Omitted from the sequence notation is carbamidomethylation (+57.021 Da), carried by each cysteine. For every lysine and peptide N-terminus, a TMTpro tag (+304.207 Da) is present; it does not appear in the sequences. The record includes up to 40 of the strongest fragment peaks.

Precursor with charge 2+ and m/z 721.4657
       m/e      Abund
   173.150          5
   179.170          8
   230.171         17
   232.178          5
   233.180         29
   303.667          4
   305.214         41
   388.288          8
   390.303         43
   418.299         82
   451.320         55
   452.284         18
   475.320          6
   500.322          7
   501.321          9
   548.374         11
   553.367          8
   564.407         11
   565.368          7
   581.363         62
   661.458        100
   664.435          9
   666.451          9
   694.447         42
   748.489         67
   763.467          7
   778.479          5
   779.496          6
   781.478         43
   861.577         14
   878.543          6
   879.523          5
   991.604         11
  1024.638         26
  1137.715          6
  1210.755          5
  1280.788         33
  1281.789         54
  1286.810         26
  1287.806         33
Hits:
1) IYISPLK (strong, 95%)
Modifications: only the fixed ones
Monoisotopic mass: 1440.9201 Da
Precursor mass error: -2.3 ppm
Intensity explained: 65%
Bond coverage: 6 of 6
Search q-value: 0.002
Neutral mass: 1440.917 Da
Cleavage: one end was not made by the enzyme
Interpreted peaks:
661.458,y3
418.299,b1
748.489,y4
581.363,b2
451.320,y1
781.478,b4
390.303,a1
694.447,b3
305.214,tag ion
1024.638,y6
861.577,y5
564.407,y2
666.451,a3
553.367,a2
763.467,b4-H2O

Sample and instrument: The sample under study is from Homo sapiens. Conditions of this sample: material: cells; health: childhood B cell precursor acute lymphoblastic leukemia; extract: soluble protein after heat treatment; fraction: 56. Protease: trypsin. Fragmentation by HCD; spectra measured on Q Exactive HF.